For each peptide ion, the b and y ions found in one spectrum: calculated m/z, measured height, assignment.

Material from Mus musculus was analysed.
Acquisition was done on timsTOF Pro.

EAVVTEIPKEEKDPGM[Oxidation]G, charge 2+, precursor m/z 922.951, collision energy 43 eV
300.155 (603) [b3]
377.149 (853) [y4]
399.224 (809) [b4]
492.176 (912) [y5]
500.271 (1000) [b5]
620.271 (603) [y6]
629.314 (574) [b6]
742.398 (750) [b7]
749.313 (868) [y7]
878.356 (765) [y8]
1103.504 (809) [y10]

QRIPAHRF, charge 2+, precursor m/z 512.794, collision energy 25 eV
322.187 (606) [y2]
398.251 (873) [b3]
459.246 (447) [y3]
530.283 (649) [y4]
566.341 (1000) [b5]
627.336 (862) [y5]
703.400 (830) [b6]
740.420 (862) [y6]

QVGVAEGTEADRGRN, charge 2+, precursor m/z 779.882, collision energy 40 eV
346.183 (441) [y3]
455.261 (1000) [b5]
502.284 (483) [y4]
617.311 (288) [y5]
688.349 (424) [y6]
817.391 (339) [y7]

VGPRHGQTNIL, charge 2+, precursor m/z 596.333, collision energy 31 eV
359.229 (903) [y3]
410.251 (419) [b4]
547.310 (591) [b5]
588.335 (731) [y5]
604.331 (473) [b6]
645.357 (129) [y6]
732.390 (753) [b7]
833.438 (925) [b8]
947.481 (1000) [b9]
1060.565 (484) [b10]

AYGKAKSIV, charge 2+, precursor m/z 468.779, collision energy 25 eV
420.224 (231) [b4]
446.297 (266) [y4]
491.261 (307) [b5]
517.334 (578) [y5]
619.356 (171) [b6]
645.429 (488) [y6]
702.451 (1000) [y7]
706.388 (422) [b7]
819.472 (613) [b8]
865.514 (121) [y8]

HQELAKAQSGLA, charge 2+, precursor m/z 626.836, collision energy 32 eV
347.193 (460) [y4]
395.167 (583) [b3]
475.251 (827) [y5]
508.251 (1000) [b4]
546.288 (439) [y6]
579.289 (626) [b5]
674.383 (942) [y7]
707.383 (698) [b6]
745.420 (432) [y8]
778.421 (561) [b7]
858.504 (604) [y9]
906.479 (453) [b8]
987.547 (798) [y10]
993.511 (532) [b9]
1050.533 (317) [b10]